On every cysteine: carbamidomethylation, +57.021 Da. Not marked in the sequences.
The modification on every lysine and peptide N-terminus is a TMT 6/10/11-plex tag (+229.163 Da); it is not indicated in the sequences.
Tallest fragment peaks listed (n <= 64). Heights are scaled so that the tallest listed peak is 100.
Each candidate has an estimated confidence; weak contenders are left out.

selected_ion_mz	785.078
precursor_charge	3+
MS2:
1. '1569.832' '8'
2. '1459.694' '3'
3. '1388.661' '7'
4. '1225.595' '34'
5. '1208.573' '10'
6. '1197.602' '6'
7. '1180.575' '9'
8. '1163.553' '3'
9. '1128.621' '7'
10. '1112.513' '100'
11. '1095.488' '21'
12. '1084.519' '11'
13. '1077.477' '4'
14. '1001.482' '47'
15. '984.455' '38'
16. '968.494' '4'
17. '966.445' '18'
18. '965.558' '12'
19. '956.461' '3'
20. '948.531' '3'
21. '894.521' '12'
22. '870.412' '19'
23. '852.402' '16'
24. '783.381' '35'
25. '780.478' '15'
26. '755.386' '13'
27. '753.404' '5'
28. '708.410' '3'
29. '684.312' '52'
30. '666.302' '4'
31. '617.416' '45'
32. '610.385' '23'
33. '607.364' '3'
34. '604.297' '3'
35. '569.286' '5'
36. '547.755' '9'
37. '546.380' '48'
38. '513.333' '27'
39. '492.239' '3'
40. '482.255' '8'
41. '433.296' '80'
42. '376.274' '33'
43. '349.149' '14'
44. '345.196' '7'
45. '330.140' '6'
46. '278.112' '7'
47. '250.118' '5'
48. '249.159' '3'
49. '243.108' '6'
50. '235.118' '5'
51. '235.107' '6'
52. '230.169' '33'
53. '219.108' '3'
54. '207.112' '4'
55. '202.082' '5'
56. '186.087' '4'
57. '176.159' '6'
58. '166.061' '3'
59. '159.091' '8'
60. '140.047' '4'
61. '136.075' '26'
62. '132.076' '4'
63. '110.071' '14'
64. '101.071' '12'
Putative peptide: DHSDVSNQLYANYAIGK, very strong
Elemental formula: C98[13C]8H163N25[15N]2O33
Theoretical neutral mass: 2352.2116 Da
Backbone bonds with an ion: 16 of 16
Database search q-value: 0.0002
Protein: Vacuolar proton pump subunit B (NEMVEDRAFT_v1g99968, A7S0L1)
Protein positions: 395-411
Stretches of unproven order: none
Annotation: imm. Q at 101.071, imm. H at 110.071, imm. Y at 136.075, int(AN) at 186.087, int(SN) at 202.082, int(YA-CO) at 207.112, cleaved tag at 230.169, int(YA) at 235.107, int(NQ) at 243.108, int(NY-CO) at 250.118, int(NY) at 278.112, int(SNQ) at 330.140, b1 at 345.196, int(YAN) at 349.149, y1 at 376.274, y2 at 433.296, b2 at 482.255, y3 at 546.380, b8-H2O^2 at 547.755, b3 at 569.286, b9-H2O^2 at 604.297, y4 at 617.416, b4-H2O at 666.302, b4 at 684.312, a5 at 755.386, y5 at 780.478, b5 at 783.381, b6-H2O at 852.402, b6 at 870.412, y6 at 894.521, y7-NH3 at 948.531, a7 at 956.461, y7 at 965.558, b7-H2O at 966.445, b7 at 984.455, a8 at 1084.519, b8-NH3 at 1095.488, b8 at 1112.513, y8 at 1128.621, a9 at 1197.602, b9-NH3 at 1208.573, b9 at 1225.595, b10 at 1388.661, b11 at 1459.694

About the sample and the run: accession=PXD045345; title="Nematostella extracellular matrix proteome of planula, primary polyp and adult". Sampled organism(s): Nematostella vectensis. Conditions of this sample: material: decellularized mesoglea (extracellular matrix). Peptides were produced with trypsin as the protease. The instrument was Q Exactive.